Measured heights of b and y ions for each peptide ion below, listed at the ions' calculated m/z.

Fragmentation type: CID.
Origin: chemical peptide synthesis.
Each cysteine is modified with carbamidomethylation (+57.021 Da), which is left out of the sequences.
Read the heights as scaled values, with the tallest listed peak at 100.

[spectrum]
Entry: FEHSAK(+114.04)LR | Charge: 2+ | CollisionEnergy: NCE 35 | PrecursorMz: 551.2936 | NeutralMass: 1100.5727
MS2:
175.119 Th, 1 "y1"
277.118 Th, 3 "b2"
288.203 Th, 3 "y2"
413.238 Th, 100 "y6++"
414.177 Th, 10 "b3"
464.238 Th, 2 "b7++"
477.759 Th, 3 "y7++"
501.209 Th, 3 "b4"
530.341 Th, 11 "y3"
572.246 Th, 2 "b5"
601.378 Th, 14 "y4"
688.410 Th, 30 "y5"
814.384 Th, 2 "b6"
825.469 Th, 11 "y6"
927.468 Th, 2 "b7"
954.512 Th, 1 "y7"

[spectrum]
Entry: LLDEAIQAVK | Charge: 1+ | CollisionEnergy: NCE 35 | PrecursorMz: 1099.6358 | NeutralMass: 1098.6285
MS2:
317.218 Th, 3 "y3"
342.202 Th, 12 "b3"
445.277 Th, 40 "y4"
471.245 Th, 7 "b4"
542.282 Th, 47 "b5"
558.361 Th, 28 "y5"
629.398 Th, 41 "y6"
655.366 Th, 33 "b6"
758.441 Th, 82 "y7"
783.425 Th, 26 "b7"
854.462 Th, 100 "b8"
873.468 Th, 30 "y8"
953.530 Th, 60 "b9"
986.552 Th, 7 "y9"

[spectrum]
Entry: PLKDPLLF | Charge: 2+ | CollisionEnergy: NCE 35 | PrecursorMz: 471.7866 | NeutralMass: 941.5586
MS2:
166.086 Th, 12 "y1"
211.144 Th, 8 "b2"
279.170 Th, 16 "y2"
332.705 Th, 5 "b6++"
339.239 Th, 4 "b3"
366.718 Th, 7 "y6++"
389.247 Th, 100 "b7++"
392.254 Th, 1 "y3"
454.266 Th, 15 "b4"
489.307 Th, 8 "y4"
604.334 Th, 2 "y5"
664.403 Th, 24 "b6"
732.429 Th, 21 "y6"
777.487 Th, 23 "b7"
845.513 Th, 5 "y7"

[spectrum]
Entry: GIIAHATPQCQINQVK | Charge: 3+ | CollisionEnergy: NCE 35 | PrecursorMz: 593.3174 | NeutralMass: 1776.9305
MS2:
246.181 Th, 3 "y2"
374.240 Th, 2 "y3"
381.219 Th, 1 "b8++"
445.248 Th, 27 "b9++"
488.283 Th, 21 "y4"
492.293 Th, 4 "b5"
525.263 Th, 19 "b10++"
557.787 Th, 100 "y9++"
563.330 Th, 3 "b6"
601.367 Th, 16 "y5"
608.311 Th, 3 "y10++"
643.830 Th, 2 "y11++"
645.835 Th, 26 "b12++"
664.378 Th, 54 "b7"
702.856 Th, 4 "b13++"
712.359 Th, 3 "y12++"
729.425 Th, 13 "y6"
747.878 Th, 6 "y13++"
766.886 Th, 13 "b14++"
804.420 Th, 23 "y14++"
816.420 Th, 32 "b15++"
889.456 Th, 24 "y7"